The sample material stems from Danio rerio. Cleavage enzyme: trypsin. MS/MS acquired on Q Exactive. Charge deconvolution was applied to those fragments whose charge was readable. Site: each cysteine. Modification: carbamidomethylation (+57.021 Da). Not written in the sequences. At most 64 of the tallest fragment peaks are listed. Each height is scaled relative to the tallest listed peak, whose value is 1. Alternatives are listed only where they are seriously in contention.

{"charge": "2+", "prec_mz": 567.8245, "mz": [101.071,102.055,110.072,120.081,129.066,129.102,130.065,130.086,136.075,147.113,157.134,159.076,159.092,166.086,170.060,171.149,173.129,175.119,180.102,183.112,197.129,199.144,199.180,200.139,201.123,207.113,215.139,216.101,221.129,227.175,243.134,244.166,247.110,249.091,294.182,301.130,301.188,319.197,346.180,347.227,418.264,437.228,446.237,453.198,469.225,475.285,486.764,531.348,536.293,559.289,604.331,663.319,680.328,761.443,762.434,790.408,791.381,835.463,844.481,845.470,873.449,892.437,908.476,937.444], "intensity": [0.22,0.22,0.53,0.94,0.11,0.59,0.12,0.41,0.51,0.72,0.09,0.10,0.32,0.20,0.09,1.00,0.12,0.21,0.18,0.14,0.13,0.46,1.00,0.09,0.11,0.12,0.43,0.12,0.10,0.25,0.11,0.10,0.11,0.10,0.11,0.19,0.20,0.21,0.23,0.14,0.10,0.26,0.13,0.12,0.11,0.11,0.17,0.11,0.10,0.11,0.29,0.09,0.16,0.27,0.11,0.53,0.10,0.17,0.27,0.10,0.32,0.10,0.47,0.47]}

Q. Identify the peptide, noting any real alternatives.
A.
  IIM[Oxidation]TELVTAK	0.99

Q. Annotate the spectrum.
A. imm E at 102.055; y1-H2O at 129.102; y1-NH3 at 130.086; y1 at 147.113; a2 at 199.180; y2-H2O at 200.139; y2-NH3 at 201.123; b2 at 227.175; y3-H2O at 301.188; y3 at 319.197; y4 at 418.264; y5 at 531.348; y7 at 761.443; y8-CH4SO at 844.481; y8 at 908.476

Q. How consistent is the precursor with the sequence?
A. By calculation the m/z is 567.8256, which means an error of -1.9 ppm.

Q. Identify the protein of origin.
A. Titin isoform X1 (ttn.1, A0AC58GHJ4), residues 13222 to 13231.

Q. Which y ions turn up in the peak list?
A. y1, y3, y4, y5, y7 and y8.

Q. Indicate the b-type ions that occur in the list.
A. b2.